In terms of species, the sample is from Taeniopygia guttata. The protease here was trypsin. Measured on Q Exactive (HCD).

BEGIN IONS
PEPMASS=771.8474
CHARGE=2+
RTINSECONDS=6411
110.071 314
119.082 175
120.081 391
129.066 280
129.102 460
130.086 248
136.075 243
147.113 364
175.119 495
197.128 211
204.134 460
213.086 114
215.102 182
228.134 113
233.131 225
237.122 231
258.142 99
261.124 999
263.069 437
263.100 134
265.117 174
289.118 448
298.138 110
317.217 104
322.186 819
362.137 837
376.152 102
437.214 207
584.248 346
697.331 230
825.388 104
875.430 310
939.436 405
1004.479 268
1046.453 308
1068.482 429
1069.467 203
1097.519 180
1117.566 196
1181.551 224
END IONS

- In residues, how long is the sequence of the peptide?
  Residues: 12.

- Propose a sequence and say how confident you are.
  VDM[Oxidation]LENQIM[Oxidation]DFR
Confidence: almost certain, 99%

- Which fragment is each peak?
  362.14 b3 | 322.19 y2 | 175.12 y1 | 1068.48 y8 | 939.44 y7 | 120.08 imm(F) | 584.25 y4 | 875.43 y7-CH4SO | 1004.48 y8-CH4SO | 697.33 y5 | 1181.55 y9 | 437.21 y3 | 1117.57 y9-CH4SO | 215.10 b2 | 298.14 b3-CH4SO | 825.39 y6 | 376.15 int. DM[Oxidation]L

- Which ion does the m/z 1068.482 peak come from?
  m/z 1068.482 is due to y8, that is, the last 8 residues (ENQIMDFR), charge 1+.

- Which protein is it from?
  Glutathione S-transferase (LOC115490595, A0A674HNZ9), residues 208 to 219.

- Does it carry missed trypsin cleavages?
  No missed cleavages.